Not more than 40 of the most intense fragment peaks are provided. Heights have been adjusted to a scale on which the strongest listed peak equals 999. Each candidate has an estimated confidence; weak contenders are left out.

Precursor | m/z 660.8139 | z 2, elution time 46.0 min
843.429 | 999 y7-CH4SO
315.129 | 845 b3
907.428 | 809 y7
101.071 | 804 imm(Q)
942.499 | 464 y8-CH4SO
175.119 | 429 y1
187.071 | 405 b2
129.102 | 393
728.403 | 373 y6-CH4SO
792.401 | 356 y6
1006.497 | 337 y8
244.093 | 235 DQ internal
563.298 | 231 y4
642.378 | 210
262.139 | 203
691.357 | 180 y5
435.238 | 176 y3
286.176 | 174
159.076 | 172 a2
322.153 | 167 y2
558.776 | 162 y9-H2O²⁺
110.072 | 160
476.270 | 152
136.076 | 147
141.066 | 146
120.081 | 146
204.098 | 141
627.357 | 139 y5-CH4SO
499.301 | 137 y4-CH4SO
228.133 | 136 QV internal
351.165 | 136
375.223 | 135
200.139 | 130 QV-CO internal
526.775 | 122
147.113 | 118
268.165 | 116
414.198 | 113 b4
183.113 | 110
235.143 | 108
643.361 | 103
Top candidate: ADQVDTQQLM(+15.99)R
Estimated confidence: very strong
Chemical formula: C52H89N17O21S | Error: -0.5 ppm | Intensity explained: 73% | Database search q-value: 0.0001 | From protein: EH domain-containing protein 4 (Ehd4, Q9EQP2) | Organism: Mus musculus | Neutral mass: 1319.613 Da

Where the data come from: The sample derives from Mus musculus. Digest: trypsin.